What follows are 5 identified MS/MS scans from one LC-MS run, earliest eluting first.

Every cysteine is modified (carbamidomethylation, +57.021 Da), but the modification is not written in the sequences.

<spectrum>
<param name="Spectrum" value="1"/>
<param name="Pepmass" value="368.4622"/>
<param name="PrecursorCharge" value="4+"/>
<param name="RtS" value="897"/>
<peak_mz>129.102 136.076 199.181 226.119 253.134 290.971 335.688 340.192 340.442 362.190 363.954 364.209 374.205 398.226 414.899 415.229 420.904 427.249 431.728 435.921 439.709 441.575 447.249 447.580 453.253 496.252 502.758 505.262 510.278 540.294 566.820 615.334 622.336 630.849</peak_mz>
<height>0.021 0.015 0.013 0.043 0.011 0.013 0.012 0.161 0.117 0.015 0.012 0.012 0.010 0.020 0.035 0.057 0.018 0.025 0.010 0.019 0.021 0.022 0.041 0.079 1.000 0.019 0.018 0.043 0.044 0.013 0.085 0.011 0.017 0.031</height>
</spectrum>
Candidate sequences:
#1 LPQIGSKNKPSSSK, probability 0.90
Calculated monoisotopic mass: 1469.8202 Da
Explained intensity: 78%
Annotated peaks: {"505.262": "y5", "253.134": "y5(2+)", "374.205": "y7(2+)", "510.278": "y10(2+)", "566.820": "y11(2+)", "630.849": "y12(2+)", "420.904": "y12(3+)", "453.253": "y13(3+)", "340.192": "y13(4+)", "129.102": "y1-H2O", "622.336": "y12-NH3(2+)", "364.209": "precursor-NH3(4+)", "226.119": "int PQ", "340.442": "y13(4+) isotope"}

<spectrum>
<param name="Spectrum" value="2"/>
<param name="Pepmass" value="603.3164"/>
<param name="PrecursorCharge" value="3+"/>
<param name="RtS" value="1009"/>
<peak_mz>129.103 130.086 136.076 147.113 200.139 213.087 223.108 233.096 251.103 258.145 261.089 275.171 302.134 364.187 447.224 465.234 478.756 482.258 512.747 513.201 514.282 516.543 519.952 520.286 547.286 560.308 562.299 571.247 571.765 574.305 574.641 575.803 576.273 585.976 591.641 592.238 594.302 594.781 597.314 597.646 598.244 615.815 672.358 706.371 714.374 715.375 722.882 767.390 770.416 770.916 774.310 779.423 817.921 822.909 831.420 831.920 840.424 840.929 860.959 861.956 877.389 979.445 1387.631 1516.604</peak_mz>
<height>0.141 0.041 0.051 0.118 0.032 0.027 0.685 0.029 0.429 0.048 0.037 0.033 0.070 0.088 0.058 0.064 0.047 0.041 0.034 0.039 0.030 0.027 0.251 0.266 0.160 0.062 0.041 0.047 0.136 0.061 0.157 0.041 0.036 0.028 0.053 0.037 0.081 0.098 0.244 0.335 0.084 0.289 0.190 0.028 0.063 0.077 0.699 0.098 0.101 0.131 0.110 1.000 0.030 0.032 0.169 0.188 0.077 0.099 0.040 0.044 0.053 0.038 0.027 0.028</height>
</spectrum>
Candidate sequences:
#1 SYLTIHHRTHTWQK, probability 0.99
Calculated monoisotopic mass: 1806.9278 Da
Explained intensity: 79%
Annotated peaks: {"147.113": "y1", "275.171": "y2", "562.299": "y4", "478.756": "y7(2+)", "547.286": "y8(2+)", "615.815": "y9(2+)", "672.358": "y10(2+)", "722.882": "y11(2+)", "482.258": "y11(3+)", "779.423": "y12(2+)", "519.952": "y12(3+)", "860.959": "y13(2+)", "574.305": "y13(3+)", "251.103": "b2", "364.187": "b3", "465.234": "b4", "715.375": "b6", "767.390": "b12(2+)", "831.420": "b13(2+)", "129.103": "y1-H2O", "130.086": "y1-NH3", "258.145": "y2-NH3", "714.374": "y11-NH3(2+)", "770.416": "y12-H2O(2+)", "770.916": "y12-NH3(2+)", "447.224": "b4-H2O", "560.308": "b5-H2O", "822.909": "b13-NH3(2+)", "223.108": "a2", "597.314": "precursor-H2O(3+)", "597.646": "precursor-NH3(3+)", "136.076": "immonium Y", "520.286": "y12(3+) isotope", "831.920": "b13(2+) isotope"}

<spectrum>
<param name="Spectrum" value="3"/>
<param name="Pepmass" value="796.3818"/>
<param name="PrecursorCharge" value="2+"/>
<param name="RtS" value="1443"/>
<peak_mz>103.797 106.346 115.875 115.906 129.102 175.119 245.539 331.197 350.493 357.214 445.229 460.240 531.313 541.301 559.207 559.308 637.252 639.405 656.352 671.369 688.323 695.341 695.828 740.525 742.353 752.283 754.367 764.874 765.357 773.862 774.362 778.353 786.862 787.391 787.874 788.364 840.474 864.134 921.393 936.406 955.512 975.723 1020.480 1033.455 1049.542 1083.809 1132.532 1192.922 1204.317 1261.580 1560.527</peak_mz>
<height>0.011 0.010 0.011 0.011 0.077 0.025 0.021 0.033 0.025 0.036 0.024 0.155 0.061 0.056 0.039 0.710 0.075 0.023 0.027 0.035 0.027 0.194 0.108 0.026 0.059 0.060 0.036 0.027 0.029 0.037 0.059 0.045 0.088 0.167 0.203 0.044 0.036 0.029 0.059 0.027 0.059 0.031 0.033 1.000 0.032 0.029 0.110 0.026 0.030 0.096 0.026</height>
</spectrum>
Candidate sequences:
#1 TTKEVPALDAACCR, probability 0.99
Calculated monoisotopic mass: 1590.7494 Da
Explained intensity: 69%
Annotated peaks: {"175.119": "y1", "637.252": "y5", "752.283": "y6", "936.406": "y8", "1033.455": "y9", "1132.532": "y10", "1261.580": "y11", "695.341": "y12(2+)", "331.197": "b3", "460.240": "b4", "559.308": "b5", "656.352": "b6", "840.474": "b8", "955.512": "b9", "541.301": "b5-H2O", "531.313": "a5", "787.874": "precursor-NH3(2+)", "357.214": "int KEV"}

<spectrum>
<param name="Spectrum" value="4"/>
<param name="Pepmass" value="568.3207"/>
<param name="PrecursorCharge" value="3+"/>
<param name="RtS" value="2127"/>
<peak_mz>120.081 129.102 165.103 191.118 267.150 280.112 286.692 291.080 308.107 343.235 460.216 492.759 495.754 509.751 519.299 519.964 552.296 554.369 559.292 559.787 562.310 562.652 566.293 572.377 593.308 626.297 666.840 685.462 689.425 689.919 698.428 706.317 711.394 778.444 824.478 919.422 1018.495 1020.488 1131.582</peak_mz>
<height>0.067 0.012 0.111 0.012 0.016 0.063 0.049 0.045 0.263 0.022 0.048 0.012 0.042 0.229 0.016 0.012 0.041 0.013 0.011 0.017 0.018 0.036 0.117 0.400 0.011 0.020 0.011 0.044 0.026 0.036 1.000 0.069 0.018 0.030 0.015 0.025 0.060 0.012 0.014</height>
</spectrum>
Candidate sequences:
#1 FCPRPFNVLPVKTK, probability 0.90
Calculated monoisotopic mass: 1701.9389 Da
Explained intensity: 83%
Annotated peaks: {"572.377": "y5", "286.692": "y5(2+)", "685.462": "y6", "343.235": "y6(2+)", "698.428": "y12(2+)", "778.444": "y13(2+)", "519.299": "y13(3+)", "308.107": "b2", "919.422": "b7", "460.216": "b7(2+)", "1018.495": "b8", "509.751": "b8(2+)", "1131.582": "b9", "566.293": "b9(2+)", "129.102": "y1-H2O", "554.369": "y5-H2O", "689.425": "y12-H2O(2+)", "689.919": "y12-NH3(2+)", "280.112": "a2", "711.394": "int PRPFNV", "120.081": "immonium F"}

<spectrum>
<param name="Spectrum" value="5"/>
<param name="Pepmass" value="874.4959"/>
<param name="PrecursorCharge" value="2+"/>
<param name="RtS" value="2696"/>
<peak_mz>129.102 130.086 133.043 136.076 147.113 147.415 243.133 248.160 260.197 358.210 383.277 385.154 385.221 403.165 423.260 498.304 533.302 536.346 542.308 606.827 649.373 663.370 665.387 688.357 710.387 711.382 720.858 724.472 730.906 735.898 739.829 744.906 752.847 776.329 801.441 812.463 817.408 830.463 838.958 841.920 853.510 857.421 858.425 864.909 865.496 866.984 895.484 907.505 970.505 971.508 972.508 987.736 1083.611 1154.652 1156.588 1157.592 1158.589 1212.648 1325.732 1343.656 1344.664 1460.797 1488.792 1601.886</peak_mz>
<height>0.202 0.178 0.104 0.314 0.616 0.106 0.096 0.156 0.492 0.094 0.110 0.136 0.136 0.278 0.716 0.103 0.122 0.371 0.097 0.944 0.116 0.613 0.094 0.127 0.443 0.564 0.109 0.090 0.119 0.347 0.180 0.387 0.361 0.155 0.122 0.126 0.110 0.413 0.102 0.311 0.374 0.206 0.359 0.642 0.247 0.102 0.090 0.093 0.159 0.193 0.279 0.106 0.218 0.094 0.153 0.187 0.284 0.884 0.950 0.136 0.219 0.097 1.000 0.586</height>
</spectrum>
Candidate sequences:
#1 IIRDLLETEEIYIK, probability 0.99
Calculated monoisotopic mass: 1746.9768 Da
Explained intensity: 59%
Annotated peaks: {"147.113": "y1", "260.197": "y2", "423.260": "y3", "536.346": "y4", "665.387": "y5", "895.484": "y7", "383.277": "b3", "498.304": "b4", "724.472": "b6", "853.510": "b7", "1083.611": "b9", "542.308": "b9(2+)", "1212.648": "b10", "606.827": "b10(2+)", "1325.732": "b11", "663.370": "b11(2+)", "1488.792": "b12", "744.906": "b12(2+)", "1601.886": "b13", "801.441": "b13(2+)", "129.102": "y1-H2O", "130.086": "y1-NH3", "533.302": "b9-H2O(2+)", "735.898": "b12-H2O(2+)", "1460.797": "a12", "865.496": "precursor-H2O(2+)", "243.133": "int LE", "385.221": "int IRD", "136.076": "immonium Y"}

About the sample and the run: Recorded for this sample: run type: standard. Acquired with HCD fragmentation. Source: synthetic peptides.